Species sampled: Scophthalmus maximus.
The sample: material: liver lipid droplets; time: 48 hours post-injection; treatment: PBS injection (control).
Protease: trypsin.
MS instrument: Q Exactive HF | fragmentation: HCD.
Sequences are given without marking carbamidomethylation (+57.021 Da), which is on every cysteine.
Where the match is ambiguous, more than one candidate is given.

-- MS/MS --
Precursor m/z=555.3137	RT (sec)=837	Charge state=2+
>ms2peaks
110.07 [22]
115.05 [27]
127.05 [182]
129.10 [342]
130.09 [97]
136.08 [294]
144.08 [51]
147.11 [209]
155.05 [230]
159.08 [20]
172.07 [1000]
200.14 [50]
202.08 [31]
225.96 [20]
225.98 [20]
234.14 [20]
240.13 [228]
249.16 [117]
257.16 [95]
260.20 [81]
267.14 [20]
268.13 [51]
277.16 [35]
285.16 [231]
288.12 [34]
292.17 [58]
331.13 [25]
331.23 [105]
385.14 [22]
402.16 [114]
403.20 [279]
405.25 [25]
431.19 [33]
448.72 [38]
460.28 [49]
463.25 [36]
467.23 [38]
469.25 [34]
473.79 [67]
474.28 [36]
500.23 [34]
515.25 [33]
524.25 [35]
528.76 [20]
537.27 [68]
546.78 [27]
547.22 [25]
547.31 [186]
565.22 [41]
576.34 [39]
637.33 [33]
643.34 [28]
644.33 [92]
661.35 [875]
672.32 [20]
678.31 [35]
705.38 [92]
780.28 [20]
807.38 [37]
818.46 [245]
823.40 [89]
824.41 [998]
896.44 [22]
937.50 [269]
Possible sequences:
* YKLELTQSK (confidence 0.99)
Molecular formula: C50H84N12O16
Monoisotopic mass: 1108.6128 Da
Intensity explained: 19%
Cleavages seen: 7 of 8
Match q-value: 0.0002
Observed mass: 1108.613 Da
Labelled peaks: 129.10 (y1-H2O); 130.09 (y1-NH3); 136.08 (imm Y); 147.11 (y1); 234.14 (y2); 292.17 (b2); 405.25 (b3); 463.25 (y4); 473.79 (y8++); 576.34 (y5); 705.38 (y6); 818.46 (y7)